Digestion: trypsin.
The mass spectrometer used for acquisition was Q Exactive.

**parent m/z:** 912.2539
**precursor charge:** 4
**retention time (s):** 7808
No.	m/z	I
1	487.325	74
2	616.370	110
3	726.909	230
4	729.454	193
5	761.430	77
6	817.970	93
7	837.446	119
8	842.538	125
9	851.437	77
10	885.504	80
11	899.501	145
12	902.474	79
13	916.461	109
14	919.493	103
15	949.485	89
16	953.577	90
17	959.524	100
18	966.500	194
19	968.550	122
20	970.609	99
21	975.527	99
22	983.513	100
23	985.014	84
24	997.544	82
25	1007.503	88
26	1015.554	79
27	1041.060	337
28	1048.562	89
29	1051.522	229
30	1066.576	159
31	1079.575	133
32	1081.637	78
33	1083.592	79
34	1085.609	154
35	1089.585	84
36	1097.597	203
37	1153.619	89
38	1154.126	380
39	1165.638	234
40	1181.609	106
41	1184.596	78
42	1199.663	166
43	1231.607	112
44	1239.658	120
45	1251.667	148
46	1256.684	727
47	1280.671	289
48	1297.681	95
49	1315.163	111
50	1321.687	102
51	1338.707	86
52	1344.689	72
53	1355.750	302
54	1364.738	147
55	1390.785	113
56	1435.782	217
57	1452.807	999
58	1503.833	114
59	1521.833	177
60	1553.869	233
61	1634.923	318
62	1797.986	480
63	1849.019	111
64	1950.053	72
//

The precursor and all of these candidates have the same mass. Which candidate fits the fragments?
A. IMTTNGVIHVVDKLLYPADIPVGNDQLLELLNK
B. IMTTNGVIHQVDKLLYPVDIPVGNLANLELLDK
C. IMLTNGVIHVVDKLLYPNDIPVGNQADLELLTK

It is A, IMTTNGVIHVVDKLLYPADIPVGNDQLLELLNK. b and y ions matched in the spectrum: 24 for A, 1 for B and 0 for C.

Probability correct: 0.99
Ions assigned:
y4 487.325
y5 616.370
y6 729.454
y7 842.538
y8 970.609
y9 1085.609
y10 1199.663
y11 1256.684
y12 1355.750
y13 1452.807
y13^2+ 726.909
y17 1849.019
b10 1066.576
b11 1165.638
b12 1280.671
b14 1521.833
b14^2+ 761.430
b15 1634.923
b15^2+ 817.970
b16 1797.986
b16^2+ 899.501
b19^2+ 1041.060
b20^2+ 1097.597
b25^2+ 1338.707
y8-NH3 953.577
y11-NH3 1239.658
y13-NH3 1435.782
y18-H2O^2+ 997.544
b9-H2O 949.485
b10-H2O 1048.562
b14-H2O 1503.833